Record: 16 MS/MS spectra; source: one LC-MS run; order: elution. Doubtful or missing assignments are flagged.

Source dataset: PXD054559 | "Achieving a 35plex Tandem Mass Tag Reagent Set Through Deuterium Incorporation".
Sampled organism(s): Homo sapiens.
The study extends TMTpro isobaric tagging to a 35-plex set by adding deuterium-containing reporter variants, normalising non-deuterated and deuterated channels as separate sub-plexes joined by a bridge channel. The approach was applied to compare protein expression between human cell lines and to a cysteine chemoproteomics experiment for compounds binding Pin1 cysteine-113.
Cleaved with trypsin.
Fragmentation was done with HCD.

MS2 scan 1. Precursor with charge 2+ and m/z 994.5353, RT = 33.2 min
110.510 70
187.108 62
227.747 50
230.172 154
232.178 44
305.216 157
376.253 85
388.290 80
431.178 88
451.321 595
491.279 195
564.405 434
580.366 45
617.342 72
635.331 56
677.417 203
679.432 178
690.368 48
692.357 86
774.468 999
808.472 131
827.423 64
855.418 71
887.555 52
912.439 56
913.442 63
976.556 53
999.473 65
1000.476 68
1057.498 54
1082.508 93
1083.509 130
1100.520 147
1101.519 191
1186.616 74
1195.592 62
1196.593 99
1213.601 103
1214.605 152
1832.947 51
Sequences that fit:
  [+304.2071]-ADGSGYGSTLPPEK[+304.2071] with an M+1 precursor | almost certain
Monoisotopic mass: 1986.0555 Da | Share of listed intensity explained: 70%
Annotation:
110.510 70 none
187.108 62 none
227.747 50 none
230.172 154 none
232.178 44 none
305.216 157 cleaved tag
376.253 85 b1
388.290 80 none
431.178 88 none
451.321 595 y1
491.279 195 b2
564.405 434 none
580.366 45 y2
617.342 72 none
635.331 56 b4
677.417 203 y3
679.432 178 none
690.368 48 none
692.357 86 b5
774.468 999 y4
808.472 131 none
827.423 64 a6
855.418 71 b6
887.555 52 y5
912.439 56 b7
913.442 63 b7 M+1
976.556 53 none
999.473 65 b8
1000.476 68 b8 M+1
1057.498 54 none
1082.508 93 b9-18
1083.509 130 b9-18 M+1
1100.520 147 b9
1101.519 191 b9 M+1
1186.616 74 none
1195.592 62 b10-18
1196.593 99 b10-18 M+1
1213.601 103 b10
1214.605 152 b10 M+1
1832.947 51 none

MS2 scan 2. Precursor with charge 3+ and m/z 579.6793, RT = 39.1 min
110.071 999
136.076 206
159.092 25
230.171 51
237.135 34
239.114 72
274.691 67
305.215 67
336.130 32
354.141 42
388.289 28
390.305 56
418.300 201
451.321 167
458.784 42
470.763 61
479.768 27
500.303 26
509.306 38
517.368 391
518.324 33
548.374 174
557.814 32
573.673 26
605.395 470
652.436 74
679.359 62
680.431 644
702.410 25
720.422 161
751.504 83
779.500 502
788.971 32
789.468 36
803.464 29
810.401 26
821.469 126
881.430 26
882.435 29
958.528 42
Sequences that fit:
  [+304.2071]-LVYVHTN[+0.9840]GPK[+304.2071] | almost certain
Monoisotopic mass: 1736.0118 Da | Precursor error: +2.5 ppm | Share of listed intensity explained: 93%
Annotation:
110.071 999 H immonium
136.076 206 Y immonium
159.092 25 none
230.171 51 none
237.135 34 int. VH
239.114 72 int. HT
274.691 67 y2^2
305.215 67 cleaved tag
336.130 32 int. HTN[+0.9840]-18
354.141 42 int. HTN[+0.9840]
388.289 28 none
390.305 56 a1
418.300 201 b1
451.321 167 y1
458.784 42 b5^2
470.763 61 y6-18^2
479.768 27 y6^2
500.303 26 b6-18^2
509.306 38 b6^2
517.368 391 b2
518.324 33 none
548.374 174 y2
557.814 32 b7-18^2
573.673 26 precursor-18^3
605.395 470 y3
652.436 74 a3
679.359 62 none
680.431 644 b3
702.410 25 y4-18
720.422 161 y4
751.504 83 a4
779.500 502 b4
788.971 32 none
789.468 36 none
803.464 29 y5-18
810.401 26 none
821.469 126 y5
881.430 26 none
882.435 29 none
958.528 42 y6

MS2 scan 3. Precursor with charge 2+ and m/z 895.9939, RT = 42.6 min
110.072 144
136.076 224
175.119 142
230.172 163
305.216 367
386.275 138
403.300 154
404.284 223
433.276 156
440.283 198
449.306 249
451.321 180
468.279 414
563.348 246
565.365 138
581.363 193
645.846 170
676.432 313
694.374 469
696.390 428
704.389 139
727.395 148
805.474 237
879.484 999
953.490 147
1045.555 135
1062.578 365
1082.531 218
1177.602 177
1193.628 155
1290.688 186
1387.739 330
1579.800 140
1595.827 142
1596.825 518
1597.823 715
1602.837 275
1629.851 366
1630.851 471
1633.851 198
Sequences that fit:
  [+304.2071]-YLSEVASGDNK[+304.2071] | less likely
  [+304.2071]-QVAAVGQEPQ[+0.9840]VFGR | less likely
  [+304.2071]-QVAAVGQ[+0.9840]EPQVFGR | less likely
Annotation, assuming the first:
110.072 144 none
136.076 224 Y immonium
175.119 142 none
230.172 163 none
305.216 367 cleaved tag
386.275 138 none
403.300 154 none
404.284 223 none
433.276 156 none
440.283 198 a1
449.306 249 none
451.321 180 y1
468.279 414 b1
563.348 246 b2-18
565.365 138 y2
581.363 193 b2
645.846 170 none
676.432 313 none
694.374 469 none
696.390 428 none
704.389 139 none
727.395 148 none
805.474 237 none
879.484 999 none
953.490 147 none
1045.555 135 none
1062.578 365 none
1082.531 218 none
1177.602 177 none
1193.628 155 none
1290.688 186 none
1387.739 330 none
1579.800 140 none
1595.827 142 none
1596.825 518 none
1597.823 715 none
1602.837 275 none
1629.851 366 none
1630.851 471 none
1633.851 198 none

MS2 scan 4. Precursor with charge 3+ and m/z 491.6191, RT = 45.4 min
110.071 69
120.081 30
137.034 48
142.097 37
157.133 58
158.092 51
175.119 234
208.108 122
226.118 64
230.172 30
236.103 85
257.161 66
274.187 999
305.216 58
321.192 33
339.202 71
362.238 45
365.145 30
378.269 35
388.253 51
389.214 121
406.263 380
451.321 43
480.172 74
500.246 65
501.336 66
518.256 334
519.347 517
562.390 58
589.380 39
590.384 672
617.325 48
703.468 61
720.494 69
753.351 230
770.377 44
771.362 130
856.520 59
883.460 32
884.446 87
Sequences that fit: no peptide assigned

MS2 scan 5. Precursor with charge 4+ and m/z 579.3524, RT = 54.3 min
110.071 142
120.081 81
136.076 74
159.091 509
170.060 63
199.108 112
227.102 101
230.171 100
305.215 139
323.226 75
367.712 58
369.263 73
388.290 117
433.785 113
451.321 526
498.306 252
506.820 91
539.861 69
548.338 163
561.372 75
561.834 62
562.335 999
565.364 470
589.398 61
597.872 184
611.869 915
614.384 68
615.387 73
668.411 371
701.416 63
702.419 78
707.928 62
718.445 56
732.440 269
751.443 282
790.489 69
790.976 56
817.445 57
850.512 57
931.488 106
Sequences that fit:
  [+304.2071]-K[+304.2071]EEQVIQVWNK[+304.2071] with an M+1 precursor | almost certain
Monoisotopic mass: 2312.3674 Da | Share of listed intensity explained: 71%
Annotation:
110.071 142 none
120.081 81 none
136.076 74 none
159.091 509 W immonium
170.060 63 none
199.108 112 none
227.102 101 none
230.171 100 none
305.215 139 cleaved tag
323.226 75 none
367.712 58 y3-17^2
369.263 73 b1^2
388.290 117 none
433.785 113 b2^2
451.321 526 y1
498.306 252 b3^2
506.820 91 none
539.861 69 none
548.338 163 y2-17
561.372 75 none
561.834 62 none
562.335 999 b4^2
565.364 470 y2
589.398 61 none
597.872 184 none
611.869 915 b5^2
614.384 68 none
615.387 73 none
668.411 371 b6^2
701.416 63 none
702.419 78 none
707.928 62 none
718.445 56 none
732.440 269 b7^2
751.443 282 y3
790.489 69 none
790.976 56 none
817.445 57 none
850.512 57 y4
931.488 106 none

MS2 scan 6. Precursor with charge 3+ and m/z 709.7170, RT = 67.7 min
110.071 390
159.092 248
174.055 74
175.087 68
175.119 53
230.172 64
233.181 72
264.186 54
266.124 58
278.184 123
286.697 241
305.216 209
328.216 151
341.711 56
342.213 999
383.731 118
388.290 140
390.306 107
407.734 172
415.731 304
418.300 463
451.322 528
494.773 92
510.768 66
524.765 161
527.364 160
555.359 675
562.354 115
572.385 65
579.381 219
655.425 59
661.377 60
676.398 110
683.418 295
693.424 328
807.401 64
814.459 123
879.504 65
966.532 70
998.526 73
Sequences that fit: none found

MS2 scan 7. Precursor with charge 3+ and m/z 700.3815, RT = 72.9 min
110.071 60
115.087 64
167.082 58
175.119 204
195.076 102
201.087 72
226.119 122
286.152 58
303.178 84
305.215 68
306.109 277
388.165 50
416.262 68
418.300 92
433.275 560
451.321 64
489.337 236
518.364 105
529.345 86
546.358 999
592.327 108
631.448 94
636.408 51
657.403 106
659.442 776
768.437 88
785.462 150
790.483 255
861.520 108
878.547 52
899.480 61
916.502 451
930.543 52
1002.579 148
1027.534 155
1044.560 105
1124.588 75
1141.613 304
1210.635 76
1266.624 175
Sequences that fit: no reliable match

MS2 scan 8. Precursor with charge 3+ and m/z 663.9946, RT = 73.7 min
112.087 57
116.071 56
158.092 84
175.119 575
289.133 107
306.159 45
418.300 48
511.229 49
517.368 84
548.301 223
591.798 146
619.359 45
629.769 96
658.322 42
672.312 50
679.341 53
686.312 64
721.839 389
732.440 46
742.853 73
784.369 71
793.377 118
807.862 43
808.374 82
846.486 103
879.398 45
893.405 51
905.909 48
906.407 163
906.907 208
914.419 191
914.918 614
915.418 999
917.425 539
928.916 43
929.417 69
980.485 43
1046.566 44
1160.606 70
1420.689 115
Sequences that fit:
  [+304.2071]-AGDMENAENILTVMR with a sodium ion in place of a proton (+21.982 Da) (unlocalised) | highly likely
Annotation:
112.087 57 R-17 immonium
116.071 56 none
158.092 84 y1-17
175.119 575 y1
289.133 107 y2-17
306.159 45 y2
418.300 48 none
511.229 49 none
517.368 84 none
548.301 223 b3
591.798 146 none
619.359 45 y5
629.769 96 none
658.322 42 precursor-17^3
672.312 50 none
679.341 53 b4
686.312 64 none
721.839 389 y12^2
732.440 46 y6
742.853 73 none
784.369 71 none
793.377 118 none
807.862 43 y14^2
808.374 82 none
846.486 103 y7
879.398 45 none
893.405 51 none
905.909 48 none
906.407 163 none
906.907 208 none
914.419 191 none
914.918 614 none
915.418 999 none
917.425 539 none
928.916 43 none
929.417 69 none
980.485 43 none
1046.566 44 y9
1160.606 70 y10
1420.689 115 none

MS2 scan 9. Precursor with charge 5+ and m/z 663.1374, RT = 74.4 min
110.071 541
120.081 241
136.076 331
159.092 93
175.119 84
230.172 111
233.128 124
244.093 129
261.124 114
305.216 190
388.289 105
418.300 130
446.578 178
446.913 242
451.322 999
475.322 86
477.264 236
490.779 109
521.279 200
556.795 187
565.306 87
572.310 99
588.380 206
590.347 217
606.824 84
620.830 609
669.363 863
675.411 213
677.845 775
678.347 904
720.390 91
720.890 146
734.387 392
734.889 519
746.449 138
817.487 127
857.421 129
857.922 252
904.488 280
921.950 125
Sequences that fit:
  [+304.2071]-IGDWQHAQNIMDQMPPYYAASHK[+304.2071] with an M+2 precursor | almost certain
Monoisotopic mass: 3308.6356 Da | Share of listed intensity explained: 89%
Annotation:
110.071 541 H immonium
120.081 241 none
136.076 331 Y immonium
159.092 93 W immonium
175.119 84 none
230.172 111 none
233.128 124 int. PY-28
244.093 129 int. DQ
261.124 114 int. PY
305.216 190 cleaved tag
388.289 105 none
418.300 130 b1
446.578 178 y9^3
446.913 242 y9^3 M+1
451.322 999 y1
475.322 86 b2
477.264 236 none
490.779 109 y6^2
521.279 200 b6^2
556.795 187 b7^2
565.306 87 none
572.310 99 y7^2
588.380 206 y2
590.347 217 b3
606.824 84 none
620.830 609 b8^2
669.363 863 y9^2
675.411 213 y3
677.845 775 b9^2
678.347 904 b9^2 M+1
720.390 91 none
720.890 146 none
734.387 392 b10^2
734.889 519 y10^2
746.449 138 y4
817.487 127 y5
857.421 129 b12^2
857.922 252 b12^2 M+1
904.488 280 b5
921.950 125 y13^2

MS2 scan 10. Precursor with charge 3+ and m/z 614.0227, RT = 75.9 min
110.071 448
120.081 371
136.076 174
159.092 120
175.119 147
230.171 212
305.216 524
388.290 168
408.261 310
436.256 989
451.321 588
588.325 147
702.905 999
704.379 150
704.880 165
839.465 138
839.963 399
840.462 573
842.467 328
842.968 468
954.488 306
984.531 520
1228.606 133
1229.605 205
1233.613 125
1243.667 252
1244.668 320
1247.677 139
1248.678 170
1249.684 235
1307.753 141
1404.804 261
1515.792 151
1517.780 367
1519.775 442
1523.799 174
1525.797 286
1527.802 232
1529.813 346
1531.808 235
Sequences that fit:
  [+304.2071]-MPPLIPAEVDK[+304.2071], carrying a sodium ion in place of a proton (+21.982 Da) at an undetermined site | less likely
Annotation:
110.071 448 none
120.081 371 none
136.076 174 none
159.092 120 none
175.119 147 none
230.171 212 none
305.216 524 cleaved tag
388.290 168 none
408.261 310 a1
436.256 989 b1
451.321 588 y1
588.325 147 none
702.905 999 y10^2
704.379 150 none
704.880 165 none
839.465 138 none
839.963 399 none
840.462 573 none
842.467 328 none
842.968 468 none
954.488 306 none
984.531 520 y6
1228.606 133 none
1229.605 205 none
1233.613 125 none
1243.667 252 none
1244.668 320 none
1247.677 139 none
1248.678 170 none
1249.684 235 none
1307.753 141 y9
1404.804 261 y10
1515.792 151 none
1517.780 367 none
1519.775 442 none
1523.799 174 none
1525.797 286 none
1527.802 232 none
1529.813 346 none
1531.808 235 none

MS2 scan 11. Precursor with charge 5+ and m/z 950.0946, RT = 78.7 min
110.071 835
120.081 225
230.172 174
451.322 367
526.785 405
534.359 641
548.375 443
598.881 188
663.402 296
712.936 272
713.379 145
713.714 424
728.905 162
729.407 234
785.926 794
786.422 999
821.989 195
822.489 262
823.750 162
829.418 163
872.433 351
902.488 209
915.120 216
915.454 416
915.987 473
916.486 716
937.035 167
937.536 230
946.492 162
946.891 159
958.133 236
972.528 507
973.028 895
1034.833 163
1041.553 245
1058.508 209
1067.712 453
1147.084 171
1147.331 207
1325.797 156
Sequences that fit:
  [+304.2071]-NGSFWRPPPLN[+0.9840]PYLHGMSEEQETEAFVEEPSK[+304.2071]K[+304.2071] with an M+2 precursor | about even
  [+304.2071]-NGSFWRPPPLNPYLHGMSEEQETEAFVEEPSK[+304.2071]K[+304.2071] with an M+3 precursor | less likely
  [+304.2071]-N[+0.9840]GSFWRPPPLNPYLHGMSEEQETEAFVEEPSK[+304.2071]K[+304.2071] with an M+2 precursor | less likely
Deamidation and a 13C precursor both add about 1 Da.
Annotation, assuming the first:
110.071 835 H immonium
120.081 225 F immonium
230.172 174 none
451.322 367 y1
526.785 405 b6^2
534.359 641 y4^2
548.375 443 none
598.881 188 y5^2
663.402 296 y6^2
712.936 272 y7^2
713.379 145 none
713.714 424 b16^3
728.905 162 b10^2
729.407 234 b10^2 M+1
785.926 794 none
786.422 999 b11^2
821.989 195 y9^2
822.489 262 y9^2 M+1
823.750 162 none
829.418 163 b19^3
872.433 351 b20^3
902.488 209 none
915.120 216 b21^3
915.454 416 b21^3 M+1
915.987 473 none
916.486 716 b13^2
937.035 167 y11^2
937.536 230 y11^2 M+1
946.492 162 none
946.891 159 none
958.133 236 b22^3
972.528 507 none
973.028 895 b14^2
1034.833 163 b24^3
1041.553 245 b15^2
1058.508 209 b25^3
1067.712 453 y4
1147.084 171 none
1147.331 207 none
1325.797 156 y6

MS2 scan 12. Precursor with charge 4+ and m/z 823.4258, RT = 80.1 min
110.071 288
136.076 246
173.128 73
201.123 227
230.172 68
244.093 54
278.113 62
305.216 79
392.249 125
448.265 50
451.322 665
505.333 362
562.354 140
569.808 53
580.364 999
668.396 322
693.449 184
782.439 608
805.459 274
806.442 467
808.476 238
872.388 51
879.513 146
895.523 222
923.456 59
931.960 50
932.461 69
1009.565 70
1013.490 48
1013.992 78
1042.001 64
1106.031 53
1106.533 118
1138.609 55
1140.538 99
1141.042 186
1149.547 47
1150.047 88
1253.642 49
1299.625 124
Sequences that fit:
  [+304.2071]-SIYNLNEDEELTHYGQSLADIEK[+304.2071] with an M+1 precursor | almost certain
Monoisotopic mass: 3288.6647 Da | Share of listed intensity explained: 85%
Annotation:
110.071 288 H immonium
136.076 246 Y immonium
173.128 73 int. SL-28
201.123 227 int. SL
230.172 68 none
244.093 54 int. NE
278.113 62 int. YN
305.216 79 cleaved tag
392.249 125 b1
448.265 50 none
451.322 665 y1
505.333 362 b2
562.354 140 y2-18
569.808 53 none
580.364 999 y2
668.396 322 b3
693.449 184 y3
782.439 608 b4
805.459 274 none
806.442 467 none
808.476 238 y4
872.388 51 none
879.513 146 y5
895.523 222 b5
923.456 59 b13-17^2
931.960 50 b13^2
932.461 69 b13^2 M+1
1009.565 70 b6
1013.490 48 b14^2
1013.992 78 b14^2 M+1
1042.001 64 b15^2
1106.031 53 b16^2
1106.533 118 b16^2 M+1
1138.609 55 b7
1140.538 99 b17-18^2
1141.042 186 b17-18^2 M+1
1149.547 47 b17^2
1150.047 88 b17^2 M+1
1253.642 49 b8
1299.625 124 none

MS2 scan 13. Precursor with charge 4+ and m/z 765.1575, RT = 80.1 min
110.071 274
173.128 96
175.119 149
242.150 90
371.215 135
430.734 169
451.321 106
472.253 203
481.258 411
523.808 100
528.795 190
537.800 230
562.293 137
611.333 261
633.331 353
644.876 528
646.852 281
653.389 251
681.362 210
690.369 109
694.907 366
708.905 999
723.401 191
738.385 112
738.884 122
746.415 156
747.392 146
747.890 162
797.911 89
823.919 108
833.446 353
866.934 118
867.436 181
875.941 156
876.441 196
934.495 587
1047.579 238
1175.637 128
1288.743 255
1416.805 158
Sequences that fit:
  [+304.2071]-FAAEHTIFASNTSSLQITSIANATTR with an M+1 precursor | almost certain
Monoisotopic mass: 3055.5899 Da | Share of listed intensity explained: 63%
Annotation:
110.071 274 H immonium
173.128 96 none
175.119 149 y1
242.150 90 int. LQ
371.215 135 none
430.734 169 b5^2
451.321 106 none
472.253 203 b6-18^2
481.258 411 b6^2
523.808 100 none
528.795 190 b7-18^2
537.800 230 b7^2
562.293 137 y5
611.333 261 b8^2
633.331 353 y6
644.876 528 none
646.852 281 b9^2
653.389 251 none
681.362 210 b10-18^2
690.369 109 b10^2
694.907 366 none
708.905 999 none
723.401 191 b4
738.385 112 b11-18^2
738.884 122 b11-18^2 M+1
746.415 156 y7
747.392 146 b11^2
747.890 162 b11^2 M+1
797.911 89 b12^2
823.919 108 none
833.446 353 y8
866.934 118 none
867.436 181 none
875.941 156 b14-18^2
876.441 196 b14-18^2 M+1
934.495 587 y9
1047.579 238 y10
1175.637 128 y11
1288.743 255 none
1416.805 158 none

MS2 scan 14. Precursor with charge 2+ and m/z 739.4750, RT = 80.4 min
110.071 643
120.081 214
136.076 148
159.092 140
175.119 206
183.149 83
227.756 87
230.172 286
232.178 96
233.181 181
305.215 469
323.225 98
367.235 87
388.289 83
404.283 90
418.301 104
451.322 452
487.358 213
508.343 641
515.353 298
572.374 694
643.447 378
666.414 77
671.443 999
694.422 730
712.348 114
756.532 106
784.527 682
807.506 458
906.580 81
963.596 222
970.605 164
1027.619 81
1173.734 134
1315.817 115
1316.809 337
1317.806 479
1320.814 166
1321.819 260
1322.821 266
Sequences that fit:
  [+304.2071]-PLGVIWGK[+304.2071] | almost certain
Monoisotopic mass: 1476.9314 Da | Precursor error: +2.8 ppm | Share of listed intensity explained: 61%
Annotation:
110.071 643 none
120.081 214 none
136.076 148 none
159.092 140 W immonium
175.119 206 none
183.149 83 none
227.756 87 none
230.172 286 none
232.178 96 none
233.181 181 none
305.215 469 cleaved tag
323.225 98 none
367.235 87 none
388.289 83 none
404.283 90 none
418.301 104 none
451.322 452 y1
487.358 213 a2
508.343 641 y2
515.353 298 b2
572.374 694 b3
643.447 378 a4
666.414 77 none
671.443 999 b4
694.422 730 y3
712.348 114 none
756.532 106 a5
784.527 682 b5
807.506 458 y4
906.580 81 y5
963.596 222 y6
970.605 164 b6
1027.619 81 b7
1173.734 134 none
1315.817 115 none
1316.809 337 none
1317.806 479 none
1320.814 166 none
1321.819 260 none
1322.821 266 none

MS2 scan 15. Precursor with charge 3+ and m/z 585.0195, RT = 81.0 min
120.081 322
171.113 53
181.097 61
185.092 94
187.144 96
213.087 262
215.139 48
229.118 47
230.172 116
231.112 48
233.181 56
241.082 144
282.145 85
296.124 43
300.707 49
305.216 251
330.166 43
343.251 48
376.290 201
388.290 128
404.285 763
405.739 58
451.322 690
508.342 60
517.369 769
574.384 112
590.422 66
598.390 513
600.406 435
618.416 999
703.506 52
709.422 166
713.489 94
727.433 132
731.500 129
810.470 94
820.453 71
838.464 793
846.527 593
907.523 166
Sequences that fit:
  [+304.2071]-VLTIDPT[-18.0106]EFK[+304.2071] | highly likely
Monoisotopic mass: 1752.0319 Da | Precursor error: +2.7 ppm | Share of listed intensity explained: 80%
Annotation:
120.081 322 F immonium
171.113 53 none
181.097 61 int. PT[-18.0106]
185.092 94 int. DP-28
187.144 96 int. LT-28
213.087 262 int. DP
215.139 48 int. LT
229.118 47 int. ID
230.172 116 none
231.112 48 none
233.181 56 none
241.082 144 none
282.145 85 none
296.124 43 int. DPT[-18.0106]
300.707 49 none
305.216 251 cleaved tag
330.166 43 int. TID
343.251 48 none
376.290 201 a1
388.290 128 none
404.285 763 b1
405.739 58 y4^2
451.322 690 y1
508.342 60 none
517.369 769 b2
574.384 112 none
590.422 66 a3
598.390 513 y2
600.406 435 b3-18
618.416 999 b3
703.506 52 a4
709.422 166 y3-18
713.489 94 b4-18
727.433 132 y3
731.500 129 b4
810.470 94 y4
820.453 71 none
838.464 793 none
846.527 593 b5
907.523 166 y5

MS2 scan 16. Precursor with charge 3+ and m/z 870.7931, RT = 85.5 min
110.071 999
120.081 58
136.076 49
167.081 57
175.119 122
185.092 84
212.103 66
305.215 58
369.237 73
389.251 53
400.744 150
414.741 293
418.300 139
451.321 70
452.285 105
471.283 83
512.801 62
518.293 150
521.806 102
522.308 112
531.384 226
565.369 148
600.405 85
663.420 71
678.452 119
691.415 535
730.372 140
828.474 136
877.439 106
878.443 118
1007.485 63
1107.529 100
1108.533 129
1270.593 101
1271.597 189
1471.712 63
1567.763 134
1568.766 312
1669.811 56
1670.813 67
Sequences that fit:
  [+304.2071]-LLC[+57.0215]HLTPSIYTEFPDETLR with an M+1 precursor | almost certain
Monoisotopic mass: 2608.3532 Da | Share of listed intensity explained: 82%
Annotation:
110.071 999 H immonium
120.081 58 F immonium
136.076 49 Y immonium
167.081 57 int. PS-18
175.119 122 y1
185.092 84 int. PS
212.103 66 none
305.215 58 cleaved tag
369.237 73 none
389.251 53 y3
400.744 150 none
414.741 293 b4^2
418.300 139 b1
451.321 70 none
452.285 105 none
471.283 83 b5^2
512.801 62 b6-18^2
518.293 150 y4
521.806 102 b6^2
522.308 112 b6^2 M+1
531.384 226 b2
565.369 148 none
600.405 85 none
663.420 71 a3
678.452 119 none
691.415 535 b3
730.372 140 y6
828.474 136 b4
877.439 106 y7
878.443 118 y7 M+1
1007.485 63 none
1107.529 100 y9
1108.533 129 y9 M+1
1270.593 101 y10
1271.597 189 y10 M+1
1471.712 63 none
1567.763 134 y13
1568.766 312 y13 M+1
1669.811 56 none
1670.813 67 none